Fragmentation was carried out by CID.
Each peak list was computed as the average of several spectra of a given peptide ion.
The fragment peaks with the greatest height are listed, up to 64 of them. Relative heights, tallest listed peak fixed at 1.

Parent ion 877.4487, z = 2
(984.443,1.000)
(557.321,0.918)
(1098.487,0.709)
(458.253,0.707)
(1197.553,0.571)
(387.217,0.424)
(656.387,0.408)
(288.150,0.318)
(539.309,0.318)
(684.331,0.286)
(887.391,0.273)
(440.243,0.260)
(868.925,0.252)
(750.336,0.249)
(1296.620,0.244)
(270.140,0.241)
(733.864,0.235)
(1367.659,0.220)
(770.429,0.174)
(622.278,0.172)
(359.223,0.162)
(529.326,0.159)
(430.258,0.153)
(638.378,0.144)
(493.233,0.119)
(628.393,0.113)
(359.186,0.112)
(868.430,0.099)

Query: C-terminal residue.
Lysine, K.

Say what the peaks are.
270.14 = b3-18 | 288.15 = b3 | 359.22 = a4 | 387.22 = b4 | 430.26 = a5 | 440.24 = b5-18 | 458.25 = b5 | 493.23 = y4 | 529.33 = a6 | 539.31 = b6-18 | 557.32 = b6 | 622.28 = y5 | 628.39 = a7 | 638.38 = b7-18 | 656.39 = b7 | 684.33 = y12^2 | 733.86 = y13^2 | 750.34 = y6 | 770.43 = b8 | 868.43 = prec-18^2 | 868.93 = prec-17^2 | 887.39 = y7 | 984.44 = y8 | 1098.49 = y9 | 1197.55 = y10 | 1296.62 = y11 | 1367.66 = y12

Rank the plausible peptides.
SSLVAVVNPHQENTMK [0.99]